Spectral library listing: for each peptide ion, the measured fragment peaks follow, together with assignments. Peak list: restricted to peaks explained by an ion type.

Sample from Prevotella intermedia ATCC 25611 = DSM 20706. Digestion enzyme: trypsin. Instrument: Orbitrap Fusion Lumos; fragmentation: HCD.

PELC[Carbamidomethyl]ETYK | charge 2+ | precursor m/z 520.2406
* 84.080: 78 [K-NH3 immonium]
* 86.096: 49 [L/I immonium]
* 102.055: 28 [E immonium]
* 129.102: 214 [y1-H2O]
* 130.086: 161 [y1-NH3]
* 133.043: 34 [C(cam) immonium]
* 136.075: 205 [Y immonium]
* 147.112: 311 [y1]
* 199.107: 808 [a2]
* 227.102: 781 [b2]
* 274.122: 75 [internal-LC[Carbamidomethyl]]
* 290.080: 72 [internal-C[Carbamidomethyl]E]
* 310.176: 195 [y2]
* 340.186: 145 [b3]
* 373.117: 93 [internal-C[Carbamidomethyl]ET-H2O]
* 385.154: 45 [internal-ELC[Carbamidomethyl]-H2O]
* 391.128: 109 [internal-C[Carbamidomethyl]ET]
* 403.164: 76 [internal-ELC[Carbamidomethyl]]
* 411.223: 233 [y3]
* 472.221: 27 [a4]
* 500.217: 69 [b4]
* 504.212: 62 [internal-LC[Carbamidomethyl]ET]
* 511.236: 100 [precursor-H2O^2]
* 540.266: 118 [y4]
* 629.259: 79 [b5]
* 700.296: 410 [y5]
* 712.296: 89 [b6-H2O]
* 730.306: 77 [b6]
* 795.369: 44 [y6-H2O]
* 813.380: 999 [y6]
* 924.411: 145 [y7-H2O]
* 942.421: 846 [y7]
Confidence in the match: 0.99

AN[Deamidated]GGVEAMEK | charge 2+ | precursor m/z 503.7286
* 84.080: 63 [K-NH3 immonium]
* 129.102: 442 [y1-H2O]
* 130.086: 112 [y1-NH3]
* 145.060: 111 [internal-N[Deamidated]G-CO]
* 147.112: 236 [y1]
* 157.097: 80 [internal-GV]
* 173.055: 162 [internal-N[Deamidated]G]
* 187.071: 319 [b2]
* 230.077: 179 [internal-N[Deamidated]GG]
* 244.092: 66 [b3]
* 258.144: 136 [y2-H2O]
* 276.155: 230 [y2]
* 283.103: 261 [b4-H2O]
* 329.145: 99 [internal-N[Deamidated]GGV]
* 357.176: 66 [internal-GVEA]
* 407.195: 213 [y3]
* 468.212: 77 [y9^2]
* 478.232: 417 [y4]
* 529.226: 67 [b6]
* 589.264: 186 [y5-H2O]
* 607.275: 999 [y5]
* 706.343: 269 [y6]
* 763.365: 485 [y7]
* 820.386: 543 [y8]
* 917.402: 86 [y9-H2O]
* 935.413: 424 [y9]
Confidence in the match: 0.99

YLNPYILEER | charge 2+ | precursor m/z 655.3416
* 136.075: 557 [Y immonium]
* 175.118: 74 [y1]
* 228.134: 35 [internal-LN]
* 233.128: 51 [internal-PY-CO]
* 249.159: 605 [a2]
* 261.123: 53 [internal-PY]
* 277.154: 280 [b2]
* 304.161: 86 [y2]
* 374.207: 37 [internal-PYI]
* 375.166: 50 [internal-NPY]
* 391.197: 107 [b3]
* 433.203: 64 [y3]
* 460.248: 128 [y7^2]
* 488.249: 27 [b4]
* 517.269: 31 [y8^2]
* 529.262: 19 [y4-NH3]
* 546.287: 213 [y4]
* 659.371: 193 [y5]
* 822.434: 164 [y6]
* 919.486: 999 [y7]
* 1016.508: 35 [y8-NH3]
* 1033.529: 478 [y8]
* 1146.612: 34 [y9]
Confidence in the match: 0.99